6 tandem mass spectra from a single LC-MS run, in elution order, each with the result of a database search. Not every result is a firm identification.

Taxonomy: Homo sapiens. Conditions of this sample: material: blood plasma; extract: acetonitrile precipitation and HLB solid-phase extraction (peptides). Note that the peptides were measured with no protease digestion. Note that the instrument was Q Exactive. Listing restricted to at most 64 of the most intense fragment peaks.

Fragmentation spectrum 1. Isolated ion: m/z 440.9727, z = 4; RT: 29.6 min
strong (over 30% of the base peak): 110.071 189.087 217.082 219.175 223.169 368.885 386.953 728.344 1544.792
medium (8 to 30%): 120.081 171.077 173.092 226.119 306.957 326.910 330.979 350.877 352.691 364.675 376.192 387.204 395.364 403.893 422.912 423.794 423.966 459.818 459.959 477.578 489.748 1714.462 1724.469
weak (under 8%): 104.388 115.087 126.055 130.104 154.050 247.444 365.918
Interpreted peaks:
376.19  y3 +NRS
728.34  y7
364.68  y7++
489.75  y9++ +HI
1544.79  y14
386.95  y14++++
217.08  b2 +SE
189.09  a2
226.12  PQ internal
110.07  H immonium
387.20  y14++++ M+1
Interpretation: SEPQEVLHIGSAHNRS
Estimated probability: 90%
Lower-ranked matches: none in contention
Modifications: none
Bond coverage: 4 of 15
Protein match: PDZ and LIM domain protein 1 (PDLIM1, O00151)
Order not shown by the fragments: S1-E2, P3-L7, H8-I9, G10-H13, N14-S16

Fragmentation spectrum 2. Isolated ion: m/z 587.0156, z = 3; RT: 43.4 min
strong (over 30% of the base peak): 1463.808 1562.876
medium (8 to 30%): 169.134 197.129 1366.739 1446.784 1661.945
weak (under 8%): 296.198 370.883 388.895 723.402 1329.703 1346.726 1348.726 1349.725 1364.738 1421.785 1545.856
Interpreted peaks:
1463.81  y13
1562.88  y14 +V
1661.95  y15 +V
1349.73  y12-NH3
1446.78  y13-NH3
723.40  y13-H2O++
1545.86  y14-NH3
Interpretation: PVVPFQLGRKLYSIAA
Estimated probability: 60%
Lower-ranked matches: PVVWKLHRALQAQRG, 5%
The evidence is split between these peptides.

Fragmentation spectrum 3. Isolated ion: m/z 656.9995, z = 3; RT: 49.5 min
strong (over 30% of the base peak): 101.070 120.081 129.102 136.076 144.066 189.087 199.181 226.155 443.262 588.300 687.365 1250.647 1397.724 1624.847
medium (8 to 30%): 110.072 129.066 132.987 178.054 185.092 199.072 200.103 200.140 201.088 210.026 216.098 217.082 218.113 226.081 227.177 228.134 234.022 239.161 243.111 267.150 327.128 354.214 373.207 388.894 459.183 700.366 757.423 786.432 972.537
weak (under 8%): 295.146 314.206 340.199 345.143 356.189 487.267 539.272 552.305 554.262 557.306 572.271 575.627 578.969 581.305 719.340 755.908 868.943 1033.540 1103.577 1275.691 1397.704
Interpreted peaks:
218.11  y2 +QA
443.26  y4 +PK
557.31  y5 +N
757.42  y7 +VT
972.54  y9 +SK
1103.58  y10 +M
552.31  y10++
1250.65  y11 +F
1397.72  y12 +F
755.91  y13++ +I
1624.85  y14 +N
217.08  b2 +DT
345.14  b3 +Q
459.18  b4 +N
572.27  b5 +I
719.34  b6 +F
200.10  y2-H2O
201.09  y2-NH3
199.07  b2-H2O
327.13  b3-H2O
554.26  b5-H2O
189.09  a2
200.14  NI-CO internal
216.10  TN internal
226.16  PK internal
228.13  NI internal
243.11  QN internal
267.15  FF-CO internal
295.15  FF internal
340.20  NPK internal
354.21  PKQ internal
539.27  IFFM internal
101.07  Q immonium
120.08  F immonium
Interpretation: DTQNIFFMSKVTNPKQA
Estimated probability: 99%
Lower-ranked matches: none in contention
Modifications: none
Bond coverage: 11 of 16
Protein match: Alpha-1-antichymotrypsin (SERPINA3, P01011)
Order not shown by the fragments: D1-T2, S9-K10, V11-T12, P14-K15, Q16-A17

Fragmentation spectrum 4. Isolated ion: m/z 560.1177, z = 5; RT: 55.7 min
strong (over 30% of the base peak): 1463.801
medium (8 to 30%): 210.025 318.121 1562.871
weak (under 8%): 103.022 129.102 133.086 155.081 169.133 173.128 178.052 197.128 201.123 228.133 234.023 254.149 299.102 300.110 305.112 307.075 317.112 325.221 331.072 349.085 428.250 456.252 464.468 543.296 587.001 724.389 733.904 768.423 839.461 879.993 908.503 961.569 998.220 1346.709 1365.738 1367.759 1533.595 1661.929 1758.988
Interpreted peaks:
543.30  b5
428.25  b7++ +RR
1463.80  b12
1562.87  b13 +V
1661.93  b14 +V
173.13  LS-CO internal
201.12  LS internal
Interpretation: RASVERRLSRHDVVILDSLNYIKG
Estimated probability: 60%
Lower-ranked matches: none in contention

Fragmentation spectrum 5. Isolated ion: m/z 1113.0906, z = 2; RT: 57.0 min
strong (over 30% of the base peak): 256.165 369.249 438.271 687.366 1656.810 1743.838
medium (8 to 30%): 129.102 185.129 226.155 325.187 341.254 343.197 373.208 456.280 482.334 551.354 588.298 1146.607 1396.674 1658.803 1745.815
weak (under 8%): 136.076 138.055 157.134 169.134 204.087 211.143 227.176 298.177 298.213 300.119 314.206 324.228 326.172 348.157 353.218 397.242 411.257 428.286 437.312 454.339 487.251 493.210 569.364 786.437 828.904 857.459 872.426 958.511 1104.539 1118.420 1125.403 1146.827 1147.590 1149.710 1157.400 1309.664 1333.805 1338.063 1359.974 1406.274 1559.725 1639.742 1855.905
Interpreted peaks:
373.21  y3 +PKE
487.25  y4 +N
588.30  y5 +T
687.37  y6 +V
786.44  y7 +V
958.51  y9 +TA
1146.61  y11 +ST
1309.66  y12 +Y
1656.81  y15 +PYS
828.90  y15++
1743.84  y16 +S
872.43  y16++
185.13  b2 +IA
256.17  b3 +A
369.25  b4 +L
482.33  b5 +L
569.36  b6 +S
551.35  b6-H2O
157.13  a2
341.25  a4
454.34  a5
226.16  PK internal
227.18  LL internal
298.18  LSP internal
298.21  ALL internal
314.21  LLS internal
348.16  SPY internal
411.26  LLSP internal
136.08  Y immonium
Interpretation: IAALLSPYSYSTTAVVTNPKE
Estimated probability: 99%
Lower-ranked matches: none in contention
Modifications: none
Bond coverage: 13 of 20
Protein match: Transthyretin (TTR, P02766)
Order not shown by the fragments: I1-A2, P7-S9, S11-T12, T13-A14, P19-E21

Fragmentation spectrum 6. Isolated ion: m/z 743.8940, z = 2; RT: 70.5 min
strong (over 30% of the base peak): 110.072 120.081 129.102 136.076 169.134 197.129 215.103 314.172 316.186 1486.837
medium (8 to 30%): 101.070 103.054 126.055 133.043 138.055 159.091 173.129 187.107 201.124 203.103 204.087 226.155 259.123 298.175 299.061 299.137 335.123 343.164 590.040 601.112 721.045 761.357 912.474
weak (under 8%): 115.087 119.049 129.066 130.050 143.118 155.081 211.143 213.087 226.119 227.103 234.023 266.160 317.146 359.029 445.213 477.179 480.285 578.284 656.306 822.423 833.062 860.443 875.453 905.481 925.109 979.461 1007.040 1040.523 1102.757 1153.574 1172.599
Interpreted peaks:
316.19  y3 +PVT
215.10  b2 +DV
314.17  b3 +V
445.21  b4 +M
761.36  b7 +TQS
201.12  y2-H2O
298.18  y3-H2O
656.31  b6-H2O
1040.52  b10-H2O
187.11  a2
299.14  TQS-H2O internal
317.15  TQS internal
101.07  Q immonium
Interpretation: DVVMTQSPLSLPVT
Estimated probability: 90%
Lower-ranked matches: none in contention
Modifications: none
Bond coverage: 5 of 13
Order not shown by the fragments: D1-V2, T5-S7, P8-L11, P12-T14